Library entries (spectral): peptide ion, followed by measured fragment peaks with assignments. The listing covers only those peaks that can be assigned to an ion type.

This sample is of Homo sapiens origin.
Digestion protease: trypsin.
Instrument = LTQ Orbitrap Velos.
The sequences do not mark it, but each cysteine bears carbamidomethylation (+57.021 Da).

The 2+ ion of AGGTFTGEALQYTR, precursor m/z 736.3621
```text
120.081	0.62 F immonium
129.066	0.26 b2
131.081	0.14 internal-GT-CO
141.066	0.10 internal-GT-H2O
158.092	0.11 a3
159.076	0.19 internal-GT
175.119	0.32 y1
186.087	0.25 b3
198.087	0.28 internal-GGT-H2O
216.098	0.12 internal-GGT
221.128	0.20 internal-TF-CO
231.113	0.18 internal-TF-H2O
242.149	0.08 internal-LQ
249.123	0.18 internal-TF
258.108	0.12 internal-GEA
259.139	0.15 y2-NH3
269.124	0.34 b4-H2O
276.166	0.15 y2
287.134	0.13 b4
313.186	0.08 internal-ALQ
416.191	0.09 b5-H2O
422.203	0.13 y3-NH3
439.228	0.22 y3
550.261	0.09 y4-NH3
567.288	0.25 y4
680.373	0.24 y5
751.408	0.52 y6
880.451	0.20 y7
937.472	1.00 y8
1038.519	0.84 y9
1185.590	0.39 y10
```
P(correct): 0.99

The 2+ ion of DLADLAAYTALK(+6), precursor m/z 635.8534
```text
88.040	0.01 a1
135.123	0.04 y1-H2O
136.076	0.08 Y immonium
136.106	0.04 y1-NH3
153.133	0.07 y1
157.133	0.03 internal-LA-CO
173.092	0.03 internal-TA
185.128	0.04 internal-LA
187.071	0.03 internal-AD
201.123	1.00 a2
229.118	0.39 b2
235.107	0.02 internal-AY
266.217	0.07 y2
282.144	0.02 b3-H2O
300.155	0.16 b3
318.144	0.07 internal-AYT-H2O
336.155	0.06 internal-AYT
337.253	0.07 y3
371.193	0.05 internal-ADLA
407.191	0.03 internal-AAYT
415.182	0.06 b4
438.301	0.08 y4
672.403	0.06 y6
743.440	0.10 y7
856.524	0.03 y8
971.542	0.04 y9
1042.583	0.04 y10
```
P(correct): 0.99

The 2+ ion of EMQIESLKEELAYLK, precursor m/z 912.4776
```text
129.102	0.56 y1-H2O
130.085	0.30 y1-NH3
136.075	0.51 Y immonium
147.112	0.48 y1
214.155	0.10 internal-QI-CO
233.095	0.33 a2
242.149	0.10 internal-QI
242.186	0.09 y2-H2O
243.080	0.56 b2-H2O
243.133	0.14 internal-IE
260.107	0.14 internal-MQ
260.196	0.36 y2
261.090	0.10 b2
371.138	1.00 b3-H2O
389.149	0.71 b3
423.260	0.27 y3
494.298	0.26 y4
502.234	0.12 b4
607.377	0.11 y5
718.411	0.12 y12²⁺
736.428	0.15 y6
847.460	0.11 y7-H2O
865.468	0.14 y7
993.561	0.28 y8
1193.677	0.14 y10
1322.729	0.15 y11
```
P(correct): 0.99

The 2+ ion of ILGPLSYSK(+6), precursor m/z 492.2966
```text
70.066	0.12 P immonium
86.097	1.00 L/I immonium
127.087	0.04 internal-GP-CO
135.122	0.03 y1-H2O
136.076	0.01 Y immonium
136.106	0.01 y1-NH3
153.133	0.04 y1
155.081	0.07 internal-GP
183.149	0.04 internal-PL-CO
199.180	0.24 a2
211.144	0.03 internal-PL
222.154	0.02 y2-H2O
223.108	0.02 internal-SY-CO
227.175	0.05 b2
240.165	0.08 y2
251.103	0.02 internal-SY
268.165	0.03 internal-LGP
280.165	0.01 internal-PLS-H2O
298.176	0.02 internal-PLS
350.703	0.02 y6²⁺
355.198	0.02 internal-GPLS
403.229	0.07 y3
472.250	0.02 y4-H2O
490.259	0.11 y4
603.343	0.03 y5
700.402	0.02 y6
757.416	0.09 y7
870.500	0.02 y8
```
P(correct): 0.99